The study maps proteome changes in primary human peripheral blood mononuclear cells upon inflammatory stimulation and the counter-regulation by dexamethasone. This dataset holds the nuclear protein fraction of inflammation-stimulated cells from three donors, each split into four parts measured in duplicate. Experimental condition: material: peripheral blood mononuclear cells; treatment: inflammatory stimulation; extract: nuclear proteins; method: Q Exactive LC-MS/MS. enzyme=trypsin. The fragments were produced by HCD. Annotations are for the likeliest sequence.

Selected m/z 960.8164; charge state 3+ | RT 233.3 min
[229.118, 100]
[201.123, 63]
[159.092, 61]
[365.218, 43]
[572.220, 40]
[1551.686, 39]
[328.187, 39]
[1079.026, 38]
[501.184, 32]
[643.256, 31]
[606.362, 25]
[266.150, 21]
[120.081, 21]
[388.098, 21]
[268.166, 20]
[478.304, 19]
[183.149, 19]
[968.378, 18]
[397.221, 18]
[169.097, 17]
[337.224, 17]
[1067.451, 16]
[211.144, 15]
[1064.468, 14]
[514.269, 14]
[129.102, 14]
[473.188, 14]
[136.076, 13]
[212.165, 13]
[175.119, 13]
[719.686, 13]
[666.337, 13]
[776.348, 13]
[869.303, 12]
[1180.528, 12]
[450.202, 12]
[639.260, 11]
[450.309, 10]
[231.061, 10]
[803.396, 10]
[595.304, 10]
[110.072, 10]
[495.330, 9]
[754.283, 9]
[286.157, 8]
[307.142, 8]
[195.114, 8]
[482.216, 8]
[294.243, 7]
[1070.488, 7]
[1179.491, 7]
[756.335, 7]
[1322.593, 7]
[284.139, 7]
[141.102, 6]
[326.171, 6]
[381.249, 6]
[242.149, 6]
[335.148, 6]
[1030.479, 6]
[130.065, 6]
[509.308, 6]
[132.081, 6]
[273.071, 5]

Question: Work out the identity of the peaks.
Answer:
175.12: y1
335.15: y2
482.22: y3
595.30: y4
666.34: y5
803.40: y6
1064.47: y8
1179.49: y9
1551.69: y12
776.35: y12^2
1030.48: y17^2
1079.03: y18^2
229.12: b2
328.19: b3
514.27: b4
1070.49: y18-NH3^2
201.12: a2
141.10: int(PA-CO)
169.10: int(PA)
183.15: int(PL-CO)
195.11: int(PP)
211.14: int(PL)
242.15: int(LQ)
266.15: int(PPA)
268.17: int(PAV)
284.14: int(WP)
286.16: int(VW)
365.22: int(PPAV)
381.25: int(PAVL)
397.22: int(WPL)
478.30: int(PPAVL)
509.31: int(PAVLQ)
606.36: int(PPAVLQ)
110.07: H immonium
120.08: F immonium
159.09: W immonium

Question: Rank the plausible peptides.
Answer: {"DLVWPLPPAVLQPFQDTC(cam)HALFC(cam)R": "near certain, 99%"}

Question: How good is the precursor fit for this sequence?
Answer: The calculated m/z comes out at 960.8156, for an error of +0.8 ppm.

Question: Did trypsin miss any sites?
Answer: No missed sites.

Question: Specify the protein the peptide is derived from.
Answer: Unconventional myosin-Ig (MYO1G, B0I1T2), residues 771 to 794.